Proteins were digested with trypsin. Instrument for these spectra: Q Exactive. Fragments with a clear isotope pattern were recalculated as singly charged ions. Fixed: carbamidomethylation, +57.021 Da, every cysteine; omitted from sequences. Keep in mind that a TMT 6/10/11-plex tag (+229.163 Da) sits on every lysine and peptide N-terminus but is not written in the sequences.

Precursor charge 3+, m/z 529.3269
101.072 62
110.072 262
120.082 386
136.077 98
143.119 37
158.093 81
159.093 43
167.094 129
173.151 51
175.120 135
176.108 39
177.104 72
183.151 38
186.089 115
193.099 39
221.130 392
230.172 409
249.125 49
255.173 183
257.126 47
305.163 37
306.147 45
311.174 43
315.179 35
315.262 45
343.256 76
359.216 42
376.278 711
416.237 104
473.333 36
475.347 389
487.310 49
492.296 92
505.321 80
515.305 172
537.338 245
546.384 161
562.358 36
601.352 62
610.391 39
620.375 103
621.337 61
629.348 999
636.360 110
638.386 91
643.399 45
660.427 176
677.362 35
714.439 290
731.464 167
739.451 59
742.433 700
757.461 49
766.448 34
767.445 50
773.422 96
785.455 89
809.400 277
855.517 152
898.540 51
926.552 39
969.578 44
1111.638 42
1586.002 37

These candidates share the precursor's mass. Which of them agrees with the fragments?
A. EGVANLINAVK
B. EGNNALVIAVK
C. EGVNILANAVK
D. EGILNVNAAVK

EGVNILANAVK, choice C. Matched b and y ions per candidate: 9 for A, 6 for B, 13 for C and 8 for D.

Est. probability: 0.99
Peaks accounted for:
- AN-CO internal, 158.093
- AN internal, 186.089
- tag ion, 230.172
- ANA internal, 257.126
- b1, 359.216
- y1, 376.278
- b2, 416.237
- y2, 475.347
- a3, 487.310
- b3, 515.305
- y3, 546.384
- a4, 601.352
- b4, 629.348
- y4-NH3, 643.399
- y4, 660.427
- y5-NH3, 714.439
- y5, 731.464
- b5, 742.433
- b6, 855.517
- b7, 926.552
- b9, 1111.638